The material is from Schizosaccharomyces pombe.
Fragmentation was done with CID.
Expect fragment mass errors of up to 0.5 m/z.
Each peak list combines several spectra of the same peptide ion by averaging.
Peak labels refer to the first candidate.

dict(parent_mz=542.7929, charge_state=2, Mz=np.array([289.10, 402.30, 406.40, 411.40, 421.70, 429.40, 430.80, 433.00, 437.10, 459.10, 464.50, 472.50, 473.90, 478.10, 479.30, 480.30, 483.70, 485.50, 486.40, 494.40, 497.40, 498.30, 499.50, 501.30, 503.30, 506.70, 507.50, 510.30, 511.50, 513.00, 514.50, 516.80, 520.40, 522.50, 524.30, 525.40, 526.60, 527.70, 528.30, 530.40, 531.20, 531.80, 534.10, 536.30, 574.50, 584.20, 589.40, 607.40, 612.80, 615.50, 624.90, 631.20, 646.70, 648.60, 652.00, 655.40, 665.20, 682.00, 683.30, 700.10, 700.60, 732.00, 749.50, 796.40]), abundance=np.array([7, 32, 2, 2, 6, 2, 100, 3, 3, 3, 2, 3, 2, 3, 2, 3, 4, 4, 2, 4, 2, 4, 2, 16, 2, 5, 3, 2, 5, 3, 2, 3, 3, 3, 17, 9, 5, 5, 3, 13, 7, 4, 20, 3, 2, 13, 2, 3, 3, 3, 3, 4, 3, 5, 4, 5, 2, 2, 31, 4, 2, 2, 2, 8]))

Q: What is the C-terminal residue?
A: Arginine, symbol R.

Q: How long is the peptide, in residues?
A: The peptide is 9 residues long.

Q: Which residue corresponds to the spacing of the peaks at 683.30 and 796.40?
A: The distance between the peaks is 113.10, which fits the residue mass of leucine or isoleucine (L/I), 113.08.

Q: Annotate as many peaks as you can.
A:
y2	289.10
y3	402.30
y4	501.30
y7^2	430.80
b4	437.10
b5	584.20
b6	683.30
b7	796.40
p-H2O^2	534.10

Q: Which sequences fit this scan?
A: E(pyro)IPDFVLNR
Reliability: near certain, 98%

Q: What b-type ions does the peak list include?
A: b4, b5, b6 and b7.

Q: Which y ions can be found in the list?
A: y2, y3, y4 and y7.

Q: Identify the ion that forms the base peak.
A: It is y7^2 at m/z 430.80: the last 7 residues (PDFVLNR), charge 2+.

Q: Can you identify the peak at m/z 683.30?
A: The peak at m/z 683.30 is assigned to b6, which represents the first 6 residues (EIPDFV), charge 1+.